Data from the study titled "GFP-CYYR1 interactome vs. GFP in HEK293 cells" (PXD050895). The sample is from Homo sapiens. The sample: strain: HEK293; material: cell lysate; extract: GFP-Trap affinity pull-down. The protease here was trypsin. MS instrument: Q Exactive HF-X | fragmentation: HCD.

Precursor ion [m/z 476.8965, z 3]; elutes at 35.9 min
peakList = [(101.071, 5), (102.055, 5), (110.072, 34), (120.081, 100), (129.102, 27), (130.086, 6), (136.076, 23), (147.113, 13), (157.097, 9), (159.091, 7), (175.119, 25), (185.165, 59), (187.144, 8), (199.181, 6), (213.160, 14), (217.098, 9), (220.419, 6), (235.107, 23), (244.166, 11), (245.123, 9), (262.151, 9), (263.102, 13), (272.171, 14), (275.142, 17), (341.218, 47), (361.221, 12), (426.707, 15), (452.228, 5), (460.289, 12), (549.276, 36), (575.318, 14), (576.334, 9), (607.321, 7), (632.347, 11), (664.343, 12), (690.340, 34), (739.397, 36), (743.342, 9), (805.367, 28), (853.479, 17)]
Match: DDRGLWHPYNR
ID confidence: 0.90
Mods: none | Formula: C63H89N21O18 | Mass error: -1.2 ppm | Cleavages seen: 4 of 10 | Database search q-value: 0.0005 | Taxon: Homo sapiens
Identified fragments: 110.072: Imm-H | 136.076: Imm-Y | 159.091: Imm-W | 175.119: y1 | 275.142: y4++ | 452.228: y3 | 549.276: y4 | 743.342: b6
Probable co-eluting peptide: FDDDVVSR (2+), giving 262.151: y2 | 263.102: b2 | 361.221: y3 | 460.289: y4 | 575.318: y5 | 690.340: y6 | 805.367: y7